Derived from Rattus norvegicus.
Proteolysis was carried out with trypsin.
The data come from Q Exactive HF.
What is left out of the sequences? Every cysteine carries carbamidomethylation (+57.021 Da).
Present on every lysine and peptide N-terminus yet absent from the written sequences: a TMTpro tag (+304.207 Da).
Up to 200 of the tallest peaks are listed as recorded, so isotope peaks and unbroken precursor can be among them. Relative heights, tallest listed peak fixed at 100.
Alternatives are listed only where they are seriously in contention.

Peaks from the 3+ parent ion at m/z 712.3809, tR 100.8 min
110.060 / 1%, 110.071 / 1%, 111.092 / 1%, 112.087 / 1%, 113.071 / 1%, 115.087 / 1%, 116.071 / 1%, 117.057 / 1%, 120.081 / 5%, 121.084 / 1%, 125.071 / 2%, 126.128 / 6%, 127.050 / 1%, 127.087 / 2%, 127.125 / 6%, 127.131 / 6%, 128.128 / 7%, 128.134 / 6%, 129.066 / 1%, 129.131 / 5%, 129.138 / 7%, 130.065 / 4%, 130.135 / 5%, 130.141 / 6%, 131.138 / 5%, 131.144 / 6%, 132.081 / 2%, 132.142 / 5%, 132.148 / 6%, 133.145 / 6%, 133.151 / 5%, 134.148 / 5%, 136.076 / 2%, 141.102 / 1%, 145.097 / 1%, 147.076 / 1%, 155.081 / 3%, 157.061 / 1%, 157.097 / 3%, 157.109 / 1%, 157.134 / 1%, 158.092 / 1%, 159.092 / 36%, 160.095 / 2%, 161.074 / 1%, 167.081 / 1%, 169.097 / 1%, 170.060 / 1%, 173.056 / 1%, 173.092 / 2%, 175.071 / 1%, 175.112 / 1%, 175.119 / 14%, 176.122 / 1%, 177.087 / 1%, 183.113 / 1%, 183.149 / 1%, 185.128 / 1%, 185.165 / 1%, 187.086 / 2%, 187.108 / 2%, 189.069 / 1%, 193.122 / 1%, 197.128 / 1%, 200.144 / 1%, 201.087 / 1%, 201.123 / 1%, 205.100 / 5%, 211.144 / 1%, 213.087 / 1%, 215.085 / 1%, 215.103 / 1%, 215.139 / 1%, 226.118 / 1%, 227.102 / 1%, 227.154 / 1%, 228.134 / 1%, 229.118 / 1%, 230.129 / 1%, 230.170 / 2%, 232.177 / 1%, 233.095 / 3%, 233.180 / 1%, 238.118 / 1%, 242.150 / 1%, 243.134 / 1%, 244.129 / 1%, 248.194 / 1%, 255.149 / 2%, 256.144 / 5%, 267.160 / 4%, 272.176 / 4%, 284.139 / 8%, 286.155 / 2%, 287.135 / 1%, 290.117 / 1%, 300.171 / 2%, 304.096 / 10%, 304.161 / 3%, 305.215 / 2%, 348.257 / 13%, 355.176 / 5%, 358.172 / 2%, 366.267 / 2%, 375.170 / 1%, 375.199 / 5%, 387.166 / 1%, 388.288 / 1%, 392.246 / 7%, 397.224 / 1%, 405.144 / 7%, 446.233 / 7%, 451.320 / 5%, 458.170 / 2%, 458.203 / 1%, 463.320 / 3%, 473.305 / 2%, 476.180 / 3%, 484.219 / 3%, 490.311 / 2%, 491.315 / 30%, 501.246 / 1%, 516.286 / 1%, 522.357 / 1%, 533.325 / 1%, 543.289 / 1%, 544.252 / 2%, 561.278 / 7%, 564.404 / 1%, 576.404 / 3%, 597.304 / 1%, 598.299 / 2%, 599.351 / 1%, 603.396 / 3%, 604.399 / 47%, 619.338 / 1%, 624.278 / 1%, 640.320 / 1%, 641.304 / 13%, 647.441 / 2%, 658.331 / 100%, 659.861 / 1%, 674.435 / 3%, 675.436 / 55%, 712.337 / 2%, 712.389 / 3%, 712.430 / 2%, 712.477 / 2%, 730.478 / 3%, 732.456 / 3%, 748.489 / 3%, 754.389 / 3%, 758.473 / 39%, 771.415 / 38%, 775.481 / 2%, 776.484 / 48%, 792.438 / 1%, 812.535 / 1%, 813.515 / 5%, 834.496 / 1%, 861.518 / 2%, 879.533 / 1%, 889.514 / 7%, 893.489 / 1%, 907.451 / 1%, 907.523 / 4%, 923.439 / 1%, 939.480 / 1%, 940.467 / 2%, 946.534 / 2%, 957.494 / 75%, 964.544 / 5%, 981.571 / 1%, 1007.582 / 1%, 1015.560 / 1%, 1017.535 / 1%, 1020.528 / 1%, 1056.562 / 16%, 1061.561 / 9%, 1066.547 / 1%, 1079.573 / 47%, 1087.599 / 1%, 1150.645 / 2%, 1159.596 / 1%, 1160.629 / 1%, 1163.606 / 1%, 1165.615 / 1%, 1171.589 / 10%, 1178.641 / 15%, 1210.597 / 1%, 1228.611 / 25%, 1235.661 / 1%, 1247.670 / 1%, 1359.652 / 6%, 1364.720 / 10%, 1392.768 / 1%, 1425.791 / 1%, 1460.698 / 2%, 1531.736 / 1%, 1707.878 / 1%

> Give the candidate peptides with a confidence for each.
{"SVIATMGDVWLPWAER": "confident, 99%"}

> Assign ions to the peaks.
immonium R-NH3 112.087, reporter 126.128, reporter 127.125, reporter 127.131, reporter 128.128, reporter 128.134, reporter 129.131, reporter 129.138, reporter 130.135, reporter 130.141, reporter 131.138, reporter 131.144, reporter 132.142, reporter 132.148, reporter 133.145, reporter 133.151, reporter 134.148, int(AT-CO) 145.097, int(AT-H2O) 155.081, y1-H2O 157.109, int(IA-CO) 157.134, y1-NH3 158.092, immonium W 159.092, immonium W M+1 160.095, int(MG-CO) 161.074, int(GD) 173.056, int(AT) 173.092, y1 175.119, y1 M+1 176.122, int(LP-CO) 183.149, int(IA) 185.128, int(DV-CO) 187.108, int(MG) 189.069, int(AE) 201.087, int(TM-CO) 205.100, int(LP) 211.144, int(TM-H2O) 215.085, int(DV) 215.103, int(TM) 233.095, int(PW-CO) 256.144, int(WL-CO) 272.176, int(PW) 284.139, int(VW) 286.155, y2-NH3 287.135, int(TMG) 290.117, int(WL) 300.171, int(MGD) 304.096, y2 304.161, intact tag 305.215, int(PWA) 355.176, y3-NH3 358.172, y3 375.199, int(WAE) 387.166, b1 392.246, int(WLP) 397.224, int(TMGD) 405.144, int(GDVW) 458.203, a2 463.320, b2-H2O 473.305, int(PWAE) 484.219, b2 491.315, y4-NH3 544.252, y4 561.278, a3 576.404, b3 604.399, y5-H2O 640.320, y5-NH3 641.304, a4 647.441, y5 658.331, b4 675.436, a5 748.489, y6-NH3 754.389, b5-H2O 758.473, y6 771.415, b5 776.484, a6 879.533, b6-H2O 889.514, b6 907.523, y7-H2O 939.480, y7-NH3 940.467, b7-H2O 946.534, y7 957.494, b7 964.544, y8 1056.562, b8-H2O 1061.561, b8 1079.573, a9 1150.645, b9-H2O 1160.629, y9 1171.589, b9 1178.641, y10-H2O 1210.597, y10 1228.611, y11 1359.652, b10 1364.720, y12 1460.698, y13 1531.736